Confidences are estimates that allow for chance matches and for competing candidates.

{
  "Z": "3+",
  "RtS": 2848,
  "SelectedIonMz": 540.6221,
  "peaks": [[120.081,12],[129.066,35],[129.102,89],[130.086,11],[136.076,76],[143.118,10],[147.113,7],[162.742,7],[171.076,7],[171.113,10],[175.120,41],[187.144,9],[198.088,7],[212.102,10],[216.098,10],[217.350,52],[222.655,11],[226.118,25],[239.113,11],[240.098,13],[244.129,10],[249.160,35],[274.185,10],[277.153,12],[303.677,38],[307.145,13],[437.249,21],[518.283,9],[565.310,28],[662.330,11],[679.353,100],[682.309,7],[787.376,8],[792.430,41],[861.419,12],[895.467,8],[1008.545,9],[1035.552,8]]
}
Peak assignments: 136.076 is Imm-Y, 175.120 is y1, 198.088 is internal NT-H2O, 216.098 is internal NT, 239.113 is b2-H2O, 240.098 is b2-NH3, 244.129 is internal DK, 274.185 is y2, 437.249 is y3, 518.283 is y8++, 565.310 is y4, 662.330 is y5-NH3, 679.353 is y5, 682.309 is b6-H2O, 792.430 is y6, 1035.552 is y8
Candidate: QQNTLDKINQYVR
Match confidence: 0.99
Alternatives: -
PTMs: none
Formula: C69H114N22O23
Cleavages seen: 7 of 12
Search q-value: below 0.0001
Organism: Streptococcus mutans

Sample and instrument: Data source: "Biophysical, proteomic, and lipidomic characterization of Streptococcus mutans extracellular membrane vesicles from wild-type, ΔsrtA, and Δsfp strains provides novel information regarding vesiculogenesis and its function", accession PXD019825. Species of origin: Streptococcus mutans serotype C. Experimental condition: material: cytoplasmic membrane; medium: Terleckyj defined medium; genotype: wild type. The protein sample was treated with trypsin for digestion. The data come from Q Exactive HF.